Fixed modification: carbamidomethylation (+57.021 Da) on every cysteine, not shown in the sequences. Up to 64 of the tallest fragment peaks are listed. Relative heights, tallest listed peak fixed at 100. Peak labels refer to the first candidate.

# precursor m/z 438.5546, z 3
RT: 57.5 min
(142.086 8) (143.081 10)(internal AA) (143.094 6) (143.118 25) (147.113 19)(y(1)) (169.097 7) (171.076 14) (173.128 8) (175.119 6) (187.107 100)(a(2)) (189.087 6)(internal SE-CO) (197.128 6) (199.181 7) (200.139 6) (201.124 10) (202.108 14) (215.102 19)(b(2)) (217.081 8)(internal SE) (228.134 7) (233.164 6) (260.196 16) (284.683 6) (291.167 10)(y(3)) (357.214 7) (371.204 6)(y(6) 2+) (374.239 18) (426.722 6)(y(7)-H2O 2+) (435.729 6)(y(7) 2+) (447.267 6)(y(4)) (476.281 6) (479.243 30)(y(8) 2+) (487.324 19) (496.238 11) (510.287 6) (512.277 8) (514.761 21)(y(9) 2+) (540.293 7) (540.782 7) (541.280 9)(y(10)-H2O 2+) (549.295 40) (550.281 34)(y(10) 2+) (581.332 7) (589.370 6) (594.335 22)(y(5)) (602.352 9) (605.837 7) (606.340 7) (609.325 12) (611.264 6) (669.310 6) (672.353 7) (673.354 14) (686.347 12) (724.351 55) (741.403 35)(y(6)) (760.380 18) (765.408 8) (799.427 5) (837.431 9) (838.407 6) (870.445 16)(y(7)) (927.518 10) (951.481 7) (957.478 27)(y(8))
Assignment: DVAASEFFRSGK [99%]
PTMs: none; Formula: C58H88N16O19

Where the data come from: The sample was taken from Homo sapiens. Sample details: strain: NB4; material: cells; medium: RPMI-1640; method: label-free nanoLC-MS/MS, Q Exactive, Top10 HCD. Ion dissociation was performed by HCD.